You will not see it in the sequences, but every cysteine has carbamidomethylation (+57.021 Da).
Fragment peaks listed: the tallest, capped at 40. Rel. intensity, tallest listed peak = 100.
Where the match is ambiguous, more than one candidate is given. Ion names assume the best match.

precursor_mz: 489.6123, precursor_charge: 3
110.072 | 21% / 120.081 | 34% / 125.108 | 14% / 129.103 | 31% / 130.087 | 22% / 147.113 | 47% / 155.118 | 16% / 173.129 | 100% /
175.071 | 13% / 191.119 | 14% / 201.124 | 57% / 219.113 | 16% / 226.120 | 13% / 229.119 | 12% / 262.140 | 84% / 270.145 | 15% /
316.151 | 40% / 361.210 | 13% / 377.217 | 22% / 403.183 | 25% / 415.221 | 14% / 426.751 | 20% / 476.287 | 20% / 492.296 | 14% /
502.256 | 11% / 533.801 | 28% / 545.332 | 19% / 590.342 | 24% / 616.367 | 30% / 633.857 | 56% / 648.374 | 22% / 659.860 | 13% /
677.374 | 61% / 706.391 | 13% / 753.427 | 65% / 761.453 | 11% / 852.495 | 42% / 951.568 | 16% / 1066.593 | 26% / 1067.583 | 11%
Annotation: 173.13 = a2, 262.14 = y2, 753.43 = y7, 677.37 = y13^2+, 201.12 = b2, 633.86 = y12^2+, 147.11 = y1, 852.50 = y8, 316.15 = internal SLD, 129.10 = y1-H2O, 616.37 = y6, 533.80 = y10^2+, 1066.59 = y10, 403.18 = internal SSLD, 590.34 = y11^2+, 130.09 = y1-NH3, 377.22 = y7^2+, 110.07 = H immonium, 426.75 = y8^2+, 476.29 = y9^2+, 545.33 = y5, 951.57 = y9, 270.15 = b3-H2O, 415.22 = internal SLDV, 175.07 = internal SS, 361.21 = y3, 229.12 = internal LD
Possible sequences:
* LSSLDVVHAALVN[Deamidated]K (confidence 99%)
Molecular formula: C65H111N17O21
Theoretical neutral mass: 1465.8140 Da
Backbone bonds with an ion: 12 of 13
Source protein: Glycine N-acyltransferase (Glyat, Q91XE0)
Protein positions: 170-183
Protein's organism: Mus musculus
Neutral mass: 1465.815 Da
Residues the ladder does not order: A10-L11

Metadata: Sample organism: Mus musculus. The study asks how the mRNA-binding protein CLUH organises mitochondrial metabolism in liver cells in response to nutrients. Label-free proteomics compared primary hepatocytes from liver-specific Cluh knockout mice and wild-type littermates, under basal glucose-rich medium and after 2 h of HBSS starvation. Proteins extracted in 4% SDS, acetone precipitated, reduced/alkylated, LysC/trypsin digested, SDB-RPS StageTip desalted; Easy nLC 1000 with 50 cm C18 column, 240 min gradient, Q Exactive Plus DDA top10 HCD; MaxQuant LFQ. Sample conditions: material: primary hepatocytes; genotype: liver-specific Cluh knockout. Protease for the digest: trypsin. Fragmentation mode: HCD.